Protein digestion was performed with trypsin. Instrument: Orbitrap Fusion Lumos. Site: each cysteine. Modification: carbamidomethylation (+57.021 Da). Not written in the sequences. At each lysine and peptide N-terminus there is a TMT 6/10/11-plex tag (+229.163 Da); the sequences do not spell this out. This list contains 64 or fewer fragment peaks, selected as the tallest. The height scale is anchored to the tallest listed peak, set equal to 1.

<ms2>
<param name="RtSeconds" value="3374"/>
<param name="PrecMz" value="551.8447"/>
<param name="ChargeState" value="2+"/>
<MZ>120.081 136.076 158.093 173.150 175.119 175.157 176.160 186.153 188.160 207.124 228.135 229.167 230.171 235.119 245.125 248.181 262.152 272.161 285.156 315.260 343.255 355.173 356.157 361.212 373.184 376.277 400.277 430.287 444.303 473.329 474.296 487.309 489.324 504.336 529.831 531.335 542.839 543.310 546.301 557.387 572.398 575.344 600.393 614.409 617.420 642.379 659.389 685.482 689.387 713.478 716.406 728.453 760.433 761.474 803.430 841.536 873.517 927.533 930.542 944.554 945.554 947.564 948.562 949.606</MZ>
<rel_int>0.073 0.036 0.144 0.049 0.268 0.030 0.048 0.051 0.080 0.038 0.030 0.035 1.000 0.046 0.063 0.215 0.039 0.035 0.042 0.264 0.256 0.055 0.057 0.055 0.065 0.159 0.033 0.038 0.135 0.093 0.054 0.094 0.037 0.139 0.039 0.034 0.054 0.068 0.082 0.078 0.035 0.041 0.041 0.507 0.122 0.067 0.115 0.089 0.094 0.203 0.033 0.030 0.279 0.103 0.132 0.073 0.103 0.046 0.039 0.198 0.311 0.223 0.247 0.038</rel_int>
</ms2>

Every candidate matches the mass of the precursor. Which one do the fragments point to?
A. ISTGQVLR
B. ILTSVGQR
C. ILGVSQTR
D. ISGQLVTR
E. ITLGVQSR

ITLGVQSR, option E. The b and y ions that match come to 6 for A, 5 for B, 3 for C, 6 for D and 11 for E.

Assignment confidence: 99%
Labelled peaks: 175.12 [y1], 262.15 [y2], 546.30 [y5], 659.39 [y6], 760.43 [y7], 343.26 [b1], 444.30 [b2], 557.39 [b3], 614.41 [b4], 713.48 [b5], 841.54 [b6], 158.09 [y1-NH3], 245.13 [y2-NH3], 373.18 [y3-NH3], 315.26 [a1], 685.48 [a5], 542.84 [p-H2O 2+], 272.16 [TLG internal], 285.16 [GVQ internal], 230.17 [whole tag]